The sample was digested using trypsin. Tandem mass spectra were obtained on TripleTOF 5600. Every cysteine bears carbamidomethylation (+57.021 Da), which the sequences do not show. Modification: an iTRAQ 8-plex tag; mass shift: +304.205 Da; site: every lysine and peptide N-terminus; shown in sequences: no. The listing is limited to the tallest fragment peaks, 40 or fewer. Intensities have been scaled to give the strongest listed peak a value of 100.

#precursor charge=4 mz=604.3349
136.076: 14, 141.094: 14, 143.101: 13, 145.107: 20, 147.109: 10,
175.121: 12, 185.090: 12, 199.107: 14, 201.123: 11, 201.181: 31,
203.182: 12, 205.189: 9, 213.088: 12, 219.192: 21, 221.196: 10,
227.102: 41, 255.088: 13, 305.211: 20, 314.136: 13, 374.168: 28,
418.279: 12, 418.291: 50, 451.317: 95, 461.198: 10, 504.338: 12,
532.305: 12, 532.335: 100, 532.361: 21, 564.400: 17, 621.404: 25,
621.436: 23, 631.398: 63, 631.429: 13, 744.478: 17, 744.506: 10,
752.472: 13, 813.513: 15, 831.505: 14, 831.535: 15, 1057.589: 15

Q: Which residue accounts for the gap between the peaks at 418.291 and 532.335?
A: Measured gap 114.044 versus residue mass 114.043: a match to asparagine (N).

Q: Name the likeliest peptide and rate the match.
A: {"INVLSPEFVETEMGLK": "very high, 99%"}

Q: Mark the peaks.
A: [(185.090, "internal SP"), (199.107, "internal PE-CO"), (201.123, "internal LS"), (227.102, "internal PE"), (305.211, "intact tag"), (314.136, "internal SPE"), (374.168, "internal PEF"), (418.291, "b1"), (451.317, "y1"), (461.198, "internal SPEF"), (504.338, "a2"), (532.335, "b2"), (564.400, "y2"), (631.398, "b3"), (744.506, "b4"), (752.472, "y4"), (813.513, "b5-H2O"), (831.535, "b5")]

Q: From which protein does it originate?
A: Enoyl reductase (ER) domain-containing protein (Ahy_B10g103403, A0A444X3N3), residues 227 to 242 (other genes whose proteins hold it: 1).

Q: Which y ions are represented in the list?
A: y1, y2 and y4.

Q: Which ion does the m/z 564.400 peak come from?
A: m/z 564.400 is due to y2, that is, the last 2 residues (LK), charge 1+.